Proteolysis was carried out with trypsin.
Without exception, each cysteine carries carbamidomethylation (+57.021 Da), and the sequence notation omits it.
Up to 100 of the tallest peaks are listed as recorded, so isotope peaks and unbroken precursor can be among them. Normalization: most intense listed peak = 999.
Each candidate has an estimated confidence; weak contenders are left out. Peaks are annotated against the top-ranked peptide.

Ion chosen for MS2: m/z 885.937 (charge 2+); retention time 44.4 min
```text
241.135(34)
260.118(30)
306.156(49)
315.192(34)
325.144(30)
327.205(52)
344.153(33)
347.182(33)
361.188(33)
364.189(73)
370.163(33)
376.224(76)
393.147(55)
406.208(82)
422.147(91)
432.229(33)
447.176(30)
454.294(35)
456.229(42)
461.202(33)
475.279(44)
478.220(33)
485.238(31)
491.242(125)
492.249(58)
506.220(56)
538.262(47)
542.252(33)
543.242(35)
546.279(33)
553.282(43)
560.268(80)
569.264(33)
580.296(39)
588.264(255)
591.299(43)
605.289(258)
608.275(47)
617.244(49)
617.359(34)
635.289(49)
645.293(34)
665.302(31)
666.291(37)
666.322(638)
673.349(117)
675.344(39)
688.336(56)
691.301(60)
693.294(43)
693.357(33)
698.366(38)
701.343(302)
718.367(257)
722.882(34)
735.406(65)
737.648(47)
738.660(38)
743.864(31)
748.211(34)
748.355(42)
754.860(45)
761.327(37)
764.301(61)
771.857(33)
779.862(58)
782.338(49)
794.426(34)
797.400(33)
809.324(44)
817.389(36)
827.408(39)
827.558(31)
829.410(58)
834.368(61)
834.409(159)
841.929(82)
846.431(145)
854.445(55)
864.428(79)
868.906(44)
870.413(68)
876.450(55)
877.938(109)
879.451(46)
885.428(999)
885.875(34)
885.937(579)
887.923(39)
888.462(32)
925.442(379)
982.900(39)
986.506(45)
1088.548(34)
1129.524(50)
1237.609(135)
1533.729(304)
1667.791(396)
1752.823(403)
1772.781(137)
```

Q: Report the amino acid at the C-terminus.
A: K (lysine).

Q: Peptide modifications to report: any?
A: None to report.

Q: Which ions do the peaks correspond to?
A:
666.322 → y5
885.937 → precursor 2+
925.442 → y8
701.343 → b6-NH3
605.289 → b5
718.367 → b6
588.264 → b5-NH3
846.431 → b7
491.242 → b4
406.208 → y3
376.224 → b3
492.249 → b4 13C
779.862 → y13 2+
829.410 → b7-NH3
506.220 → internal LYDN
986.506 → b9-H2O
827.408 → y14-H2O 2+
1088.548 → b10-NH3
569.264 → y4

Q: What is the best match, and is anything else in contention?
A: VLYDNIQGTTPYCVK
Probability correct: 99%